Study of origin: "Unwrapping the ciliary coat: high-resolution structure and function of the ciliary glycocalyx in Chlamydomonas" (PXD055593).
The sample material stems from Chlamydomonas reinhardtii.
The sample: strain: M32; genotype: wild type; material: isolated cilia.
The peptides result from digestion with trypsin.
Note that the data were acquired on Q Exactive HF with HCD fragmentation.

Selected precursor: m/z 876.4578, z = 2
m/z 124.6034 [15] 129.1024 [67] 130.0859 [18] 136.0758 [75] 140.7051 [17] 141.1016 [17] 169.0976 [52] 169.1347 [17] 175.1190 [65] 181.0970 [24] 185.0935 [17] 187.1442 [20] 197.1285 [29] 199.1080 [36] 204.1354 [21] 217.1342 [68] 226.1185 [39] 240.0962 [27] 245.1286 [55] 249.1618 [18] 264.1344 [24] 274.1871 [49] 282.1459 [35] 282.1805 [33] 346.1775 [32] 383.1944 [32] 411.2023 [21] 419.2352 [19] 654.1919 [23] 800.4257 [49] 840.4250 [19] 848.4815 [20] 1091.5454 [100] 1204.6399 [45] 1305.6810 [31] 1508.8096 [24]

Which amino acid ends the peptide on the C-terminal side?
R (arginine).

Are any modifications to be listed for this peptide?
Nope.

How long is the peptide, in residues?
Number of residues: 16.

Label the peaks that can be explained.
175.1190 y1 +R | 274.1871 y2 +V | 800.4257 y7 | 1091.5454 y10 +GSF | 1204.6399 y11 +I | 1305.6810 y12 +T | 245.1286 b2 +FP | 346.1775 b3 +T | 217.1342 a2

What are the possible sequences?
FPTTTIGSFPQTAEVR (0.99)

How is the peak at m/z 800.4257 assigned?
The ion observed at m/z 800.4257 is y7. It represents the last 7 residues (PQTAEVR), charge 1+.

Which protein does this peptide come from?
5-methyltetrahydropteroyltriglutamate--homocysteine methyltransferase (Q39586), residues 440 to 455 (not unique: other genes encoding it, 1).

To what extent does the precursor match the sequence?
m/z calculated: 876.4518. Resulting error: +6.9 ppm.

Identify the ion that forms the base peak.
Identity of m/z 1091.5454: y10 - the last 10 residues (GSFPQTAEVR), charge 1+.